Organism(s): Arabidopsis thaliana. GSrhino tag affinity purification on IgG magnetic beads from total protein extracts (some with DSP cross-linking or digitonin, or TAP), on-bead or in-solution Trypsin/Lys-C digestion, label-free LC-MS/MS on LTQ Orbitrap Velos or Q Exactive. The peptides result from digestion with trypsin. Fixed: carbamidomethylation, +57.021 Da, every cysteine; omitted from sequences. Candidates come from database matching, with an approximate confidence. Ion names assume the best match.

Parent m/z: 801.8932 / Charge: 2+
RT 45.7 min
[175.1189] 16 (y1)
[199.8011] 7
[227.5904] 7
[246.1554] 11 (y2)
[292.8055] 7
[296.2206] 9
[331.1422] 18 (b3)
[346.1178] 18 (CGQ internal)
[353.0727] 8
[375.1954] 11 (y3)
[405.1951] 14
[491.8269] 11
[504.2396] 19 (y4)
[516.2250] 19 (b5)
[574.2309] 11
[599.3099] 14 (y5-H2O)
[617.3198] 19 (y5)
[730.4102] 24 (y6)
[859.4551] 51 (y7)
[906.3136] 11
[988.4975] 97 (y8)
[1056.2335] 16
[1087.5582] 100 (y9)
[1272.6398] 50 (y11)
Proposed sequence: LGCGQVEELIEEAR
How sure: 99%
Runners-up: n/a
Elemental formula: C66H111N19O25S
Theoretical neutral mass: 1601.7719 Da
Mass error: -0.0 ppm
Intensity explained: 82%
Backbone bonds with an ion: 10 of 13
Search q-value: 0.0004
Measured neutral mass: 1601.772 Da